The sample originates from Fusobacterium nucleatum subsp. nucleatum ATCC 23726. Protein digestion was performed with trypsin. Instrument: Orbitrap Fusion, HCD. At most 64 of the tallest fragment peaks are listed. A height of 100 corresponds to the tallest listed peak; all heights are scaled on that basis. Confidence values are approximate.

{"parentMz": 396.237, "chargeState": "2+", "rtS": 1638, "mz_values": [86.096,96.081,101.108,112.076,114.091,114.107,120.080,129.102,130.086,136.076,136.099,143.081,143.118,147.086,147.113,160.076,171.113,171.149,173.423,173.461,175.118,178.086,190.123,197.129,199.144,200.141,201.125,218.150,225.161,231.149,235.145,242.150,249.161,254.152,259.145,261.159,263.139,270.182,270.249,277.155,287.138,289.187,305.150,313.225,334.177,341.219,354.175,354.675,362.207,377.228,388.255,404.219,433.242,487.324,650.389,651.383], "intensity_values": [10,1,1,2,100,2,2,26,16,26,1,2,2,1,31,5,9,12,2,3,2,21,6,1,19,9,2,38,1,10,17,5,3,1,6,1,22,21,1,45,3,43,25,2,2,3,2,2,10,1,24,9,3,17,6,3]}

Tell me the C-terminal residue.
Lysine (K)

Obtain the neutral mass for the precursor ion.
A neutral mass of 790.459 Da follows from (m/z − 1.00728) × 2.

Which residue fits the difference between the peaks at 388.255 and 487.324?
The difference is 99.069, which corresponds to valine (V), residue mass 99.068.

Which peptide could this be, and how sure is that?
- (ac)-VYVVAAK, 0.90

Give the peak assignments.
114.091 (a1+); 277.155 (a2+); 289.187 (y3+); 218.150 (y2+); 147.113 (y1+); 136.076 (imm Y); 129.102 (y1-H2O+); 305.150 (b2+); 388.255 (y4+); 263.139 (YV internal); 270.182 (VVA internal); 199.144 (VV internal); 235.145 (YV-CO internal); 487.324 (y5+); 130.086 (y1-NH3+); 171.149 (VV-CO internal); 362.207 (YVV internal); 171.113 (VA internal); 200.141 (y2-H2O+); 404.219 (b3+); 650.389 (y6+); 242.150 (VAA internal); 433.242 (YVVA internal); 341.219 (VVAA internal); 287.138 (b2-H2O+); 201.125 (y2-NH3+); 143.118 (VA-CO internal); 143.081 (AA internal); 101.108 (imm K)

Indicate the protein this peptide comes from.
Acetyl-CoA C-acetyltransferase (atoB, D5RE94), residues 4 to 10.

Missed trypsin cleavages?
None were missed.

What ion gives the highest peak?
The ion observed at m/z 114.091 is a1+. It represents the first residue (V), charge 1+, minus CO.